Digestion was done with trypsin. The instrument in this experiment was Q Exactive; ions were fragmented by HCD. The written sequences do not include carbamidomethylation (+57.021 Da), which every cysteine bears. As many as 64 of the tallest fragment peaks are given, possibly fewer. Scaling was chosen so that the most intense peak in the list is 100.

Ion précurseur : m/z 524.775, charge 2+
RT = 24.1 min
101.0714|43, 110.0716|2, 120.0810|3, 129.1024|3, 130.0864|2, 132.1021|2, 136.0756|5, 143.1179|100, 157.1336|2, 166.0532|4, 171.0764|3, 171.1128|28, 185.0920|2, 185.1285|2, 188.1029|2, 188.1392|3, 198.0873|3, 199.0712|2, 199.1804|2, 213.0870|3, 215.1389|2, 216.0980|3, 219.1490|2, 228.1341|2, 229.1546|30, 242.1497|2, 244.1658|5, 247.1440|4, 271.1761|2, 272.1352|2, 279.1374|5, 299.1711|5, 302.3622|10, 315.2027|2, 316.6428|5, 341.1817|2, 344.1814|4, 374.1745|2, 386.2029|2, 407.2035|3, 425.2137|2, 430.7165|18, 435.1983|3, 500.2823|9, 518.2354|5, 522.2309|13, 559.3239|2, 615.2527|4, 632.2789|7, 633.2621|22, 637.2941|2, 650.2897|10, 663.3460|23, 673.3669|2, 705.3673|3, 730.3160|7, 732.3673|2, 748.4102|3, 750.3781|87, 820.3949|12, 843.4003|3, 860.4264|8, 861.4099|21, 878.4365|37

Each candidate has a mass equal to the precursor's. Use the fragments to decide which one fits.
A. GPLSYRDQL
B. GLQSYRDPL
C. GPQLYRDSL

B; GLQSYRDPL. Matched b and y ions per candidate: 1 for A, 12 for B and 1 for C.

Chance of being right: 0.99
Peak assignments: 101.0714 (immonium Q) | 132.1021 (y1) | 136.0756 (immonium Y) | 143.1179 (a2) | 171.1128 (b2) | 185.0920 (int DP-CO) | 188.1029 (int QS-CO) | 198.0873 (int QS-H2O) | 213.0870 (int DP) | 216.0980 (int QS) | 229.1546 (y2) | 242.1497 (int LQ) | 271.1761 (a3) | 272.1352 (int RD) | 299.1711 (b3) | 344.1814 (y3) | 386.2029 (b4) | 407.2035 (int SYR) | 430.7165 (y7-H2O(2+)) | 435.1983 (int YRD) | 500.2823 (y4) | 522.2309 (int SYRD) | 663.3460 (y5) | 705.3673 (b6) | 732.3673 (y6-H2O) | 750.3781 (y6) | 820.3949 (b7) | 860.4264 (y7-H2O) | 861.4099 (y7-NH3) | 878.4365 (y7)